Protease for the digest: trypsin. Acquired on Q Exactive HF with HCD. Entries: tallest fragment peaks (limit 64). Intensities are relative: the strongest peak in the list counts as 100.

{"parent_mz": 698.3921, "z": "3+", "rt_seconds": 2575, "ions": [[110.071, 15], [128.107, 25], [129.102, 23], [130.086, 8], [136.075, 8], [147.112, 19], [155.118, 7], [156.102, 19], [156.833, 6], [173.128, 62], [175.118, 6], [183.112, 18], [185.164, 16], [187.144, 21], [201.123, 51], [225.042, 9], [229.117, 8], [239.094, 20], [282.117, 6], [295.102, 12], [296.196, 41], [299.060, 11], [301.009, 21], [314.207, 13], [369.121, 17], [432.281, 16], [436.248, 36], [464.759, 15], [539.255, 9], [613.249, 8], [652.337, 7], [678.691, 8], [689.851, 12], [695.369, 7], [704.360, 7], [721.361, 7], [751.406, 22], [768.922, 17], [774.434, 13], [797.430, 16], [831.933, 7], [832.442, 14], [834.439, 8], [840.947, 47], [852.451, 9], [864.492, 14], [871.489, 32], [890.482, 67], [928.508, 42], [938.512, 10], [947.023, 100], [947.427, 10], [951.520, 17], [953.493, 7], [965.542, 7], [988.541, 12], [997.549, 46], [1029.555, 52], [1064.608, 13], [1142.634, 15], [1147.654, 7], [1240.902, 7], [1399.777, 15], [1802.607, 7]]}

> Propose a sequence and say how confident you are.
1. VTLVSGHGK(+72.02)ITGPNEVTALK [very likely]

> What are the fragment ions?
y18 2+	947.023
y17 2+	890.482
a2	173.128
y10	1029.555
b2	201.123
y16 2+	840.947
y19 2+	997.549
y9	928.508
b3-H2O	296.196
y8 2+	436.248
y8	871.489
y1-H2O	129.102
b8	751.406
y1	147.112
b2-H2O	183.112
y14 2+	768.922
b9	951.520
y15 2+	797.430
y4	432.281
y11	1142.634
y13	1399.777
y9 2+	464.759
immonium H	110.071
y16-NH3 2+	832.442
y7	774.434
b10	1064.608
b3	314.207
y19-H2O 2+	988.541
y18-NH3 2+	938.512
internal EV	229.117
y1-NH3	130.086
b11-H2O	1147.654
internal SGH	282.117

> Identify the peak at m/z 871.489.
Ion: y8. m/z: 871.489. Corresponds to the last 8 residues (PNEVTALK), charge 1+.

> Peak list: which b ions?
b2, b3, b8, b9 and b10.